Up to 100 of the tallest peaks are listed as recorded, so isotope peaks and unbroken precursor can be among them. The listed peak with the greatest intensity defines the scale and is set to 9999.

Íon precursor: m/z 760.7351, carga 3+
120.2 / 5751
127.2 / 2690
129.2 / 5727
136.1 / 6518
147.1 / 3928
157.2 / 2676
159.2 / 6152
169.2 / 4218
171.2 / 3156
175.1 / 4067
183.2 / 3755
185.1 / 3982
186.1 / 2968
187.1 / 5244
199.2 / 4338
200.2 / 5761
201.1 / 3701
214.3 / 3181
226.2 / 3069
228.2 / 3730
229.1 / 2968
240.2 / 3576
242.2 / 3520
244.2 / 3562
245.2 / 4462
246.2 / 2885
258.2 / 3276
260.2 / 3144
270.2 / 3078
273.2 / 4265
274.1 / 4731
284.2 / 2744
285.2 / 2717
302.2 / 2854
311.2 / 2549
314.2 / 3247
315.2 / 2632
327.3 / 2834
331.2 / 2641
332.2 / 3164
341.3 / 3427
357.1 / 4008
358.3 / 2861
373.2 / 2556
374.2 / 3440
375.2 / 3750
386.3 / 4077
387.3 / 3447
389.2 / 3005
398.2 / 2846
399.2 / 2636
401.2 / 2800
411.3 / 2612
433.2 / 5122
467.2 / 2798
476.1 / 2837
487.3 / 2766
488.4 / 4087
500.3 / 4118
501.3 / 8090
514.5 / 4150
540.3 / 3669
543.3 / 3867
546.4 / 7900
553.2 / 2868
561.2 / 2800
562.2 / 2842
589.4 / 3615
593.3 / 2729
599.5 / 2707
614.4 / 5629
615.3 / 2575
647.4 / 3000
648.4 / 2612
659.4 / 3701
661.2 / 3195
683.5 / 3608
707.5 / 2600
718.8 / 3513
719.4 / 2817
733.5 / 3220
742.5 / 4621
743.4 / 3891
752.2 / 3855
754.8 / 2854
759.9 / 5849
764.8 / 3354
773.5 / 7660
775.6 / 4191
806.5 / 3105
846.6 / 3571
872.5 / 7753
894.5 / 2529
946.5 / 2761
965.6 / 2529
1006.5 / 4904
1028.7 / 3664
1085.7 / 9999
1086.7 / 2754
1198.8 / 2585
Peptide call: GPM[Oxidation]SSLYGSDALGGVVNIITK[Carbamidomethyl]K (0.90)
Modified residues: oxidation on M3 and carbamidomethylation on K21; Chemical formula: C99H166N26O33S; Calculated monoisotopic mass: 2279.1831 Da; Intensity explained: 27%; Bond coverage: 15 of 21; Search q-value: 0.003; Neutral mass: 2279.183 Da
Matched peaks: y1 = 147.1, y2 = 332.2, y3 = 433.2, y4 = 546.4, y5 = 659.4, y6 = 773.5, y7 = 872.5, y9 = 1028.7, y10 = 1085.7, y11 = 1198.8, y15^2+ = 764.8, y16^2+ = 846.6, y18^2+ = 946.5, b3 = 302.2, b4 = 389.2, b5 = 476.1, y2-H2O = 314.2, b3-H2O = 284.2, a2 = 127.2, a3 = 274.1, b12-H2O^2+ or b6 = 589.4, immonium Y = 136.1, y10 M+1 = 1086.7

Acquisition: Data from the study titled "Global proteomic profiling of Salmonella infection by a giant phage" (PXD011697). The sample was prepared from Salmonella phage SPN3US. Sample conditions: material: cells; medium: M9CA medium with glucose. The digest was prepared with trypsin. The instrument in this experiment was Orbitrap Fusion Lumos. Expect fragment mass errors of up to 0.5 m/z.